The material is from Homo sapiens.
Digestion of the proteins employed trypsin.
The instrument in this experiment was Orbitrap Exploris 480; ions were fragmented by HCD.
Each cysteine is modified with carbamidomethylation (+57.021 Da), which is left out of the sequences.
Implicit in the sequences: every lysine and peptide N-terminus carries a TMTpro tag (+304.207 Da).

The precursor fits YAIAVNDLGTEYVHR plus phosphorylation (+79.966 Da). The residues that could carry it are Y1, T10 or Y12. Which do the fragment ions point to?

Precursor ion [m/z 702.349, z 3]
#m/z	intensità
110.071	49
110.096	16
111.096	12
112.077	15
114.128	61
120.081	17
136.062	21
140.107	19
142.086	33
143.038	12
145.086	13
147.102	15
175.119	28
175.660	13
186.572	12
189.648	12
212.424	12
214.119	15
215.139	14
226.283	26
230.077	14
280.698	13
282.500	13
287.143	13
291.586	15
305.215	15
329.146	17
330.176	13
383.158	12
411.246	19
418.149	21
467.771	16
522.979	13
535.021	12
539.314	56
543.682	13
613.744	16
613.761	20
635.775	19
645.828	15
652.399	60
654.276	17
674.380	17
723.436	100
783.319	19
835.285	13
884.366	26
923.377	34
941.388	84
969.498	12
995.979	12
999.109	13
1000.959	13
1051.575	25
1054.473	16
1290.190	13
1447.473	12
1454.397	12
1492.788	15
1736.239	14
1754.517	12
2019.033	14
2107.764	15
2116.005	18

Take y4 at 654.276 and y5 at 783.319: this evidence fits Y12 and not T10. The ions b3 at 652.399, b4 at 723.436 and y7 at 941.388 fit Y12 and not Y1. It sits on Y12: YAIAVNDLGTEY[+79.9663]VHR.

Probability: 0.99
Ion assignments:
mz,ion
175.119,y1 +R
411.246,y3 +VH
654.276,y4 +Y[+79.9663]
783.319,y5 +E
884.366,y6 +T
941.388,y7 +G
1054.473,y8 +L
539.314,b2 +YA
652.399,b3 +I
723.436,b4 +A
1051.575,b7 +VND
383.158,y5-H2O^2
923.377,y7-H2O
214.119,internal VN
230.077,internal ND
329.146,internal VND
110.071,immonium H
305.215,intact tag